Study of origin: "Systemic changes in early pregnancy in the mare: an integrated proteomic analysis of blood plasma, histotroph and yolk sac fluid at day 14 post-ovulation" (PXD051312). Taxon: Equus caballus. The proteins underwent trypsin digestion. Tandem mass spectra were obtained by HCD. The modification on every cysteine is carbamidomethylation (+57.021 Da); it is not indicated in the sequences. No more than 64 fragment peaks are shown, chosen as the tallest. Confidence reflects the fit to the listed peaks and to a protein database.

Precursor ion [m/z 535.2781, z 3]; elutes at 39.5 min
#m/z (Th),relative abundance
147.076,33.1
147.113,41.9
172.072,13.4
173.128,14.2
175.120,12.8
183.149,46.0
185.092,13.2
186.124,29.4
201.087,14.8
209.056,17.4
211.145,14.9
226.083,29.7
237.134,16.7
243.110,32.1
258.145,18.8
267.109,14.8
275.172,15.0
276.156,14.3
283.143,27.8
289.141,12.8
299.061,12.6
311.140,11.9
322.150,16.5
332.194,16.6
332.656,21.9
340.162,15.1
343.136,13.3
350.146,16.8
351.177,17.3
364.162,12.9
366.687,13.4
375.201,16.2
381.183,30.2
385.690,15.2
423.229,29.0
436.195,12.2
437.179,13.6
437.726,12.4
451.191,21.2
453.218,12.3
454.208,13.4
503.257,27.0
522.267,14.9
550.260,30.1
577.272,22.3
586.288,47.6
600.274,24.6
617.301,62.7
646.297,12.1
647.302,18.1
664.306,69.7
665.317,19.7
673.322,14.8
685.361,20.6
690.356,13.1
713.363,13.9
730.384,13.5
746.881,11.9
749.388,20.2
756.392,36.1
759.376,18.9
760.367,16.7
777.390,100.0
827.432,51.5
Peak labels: b7 at 777.39; b6 at 664.31; y6 at 617.30; y8 at 827.43; internal LP-28 at 183.15; y1 at 147.08; b5 at 550.26; internal GK at 186.12; y5 at 503.26; y6-17 at 600.27; internal PEHVN at 577.27; b6^2 at 332.66; b4 at 451.19; b7-18 at 759.38; y2-17 at 258.15; internal HVN at 351.18; b7-17 at 760.37; internal HV at 237.13; y3 at 332.19; y2 at 275.17; a5 at 522.27; internal LP at 211.15; internal EH at 267.11; y7-17 at 713.36; y7 at 730.38; internal NG at 172.07; internal NGNG at 343.14; b2 at 185.09; internal PEHVNL at 690.36; internal PEH at 364.16; b8^2 at 437.73; b6-18 at 646.30
Peptide: SPEHVNLPINGNGKQ, probability 0.99
PTMs: none
Molecular formula: C68H110N22O23
Share of listed intensity explained: 56%
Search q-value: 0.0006
Protein: Glutathione S-transferase (LOC100053249, F6VSN2)
Protein positions: 206-220
Species: Equus caballus
Measured neutral mass: 1602.812 Da
Order taken from the database: S1-P2, E3-H4, G11-N12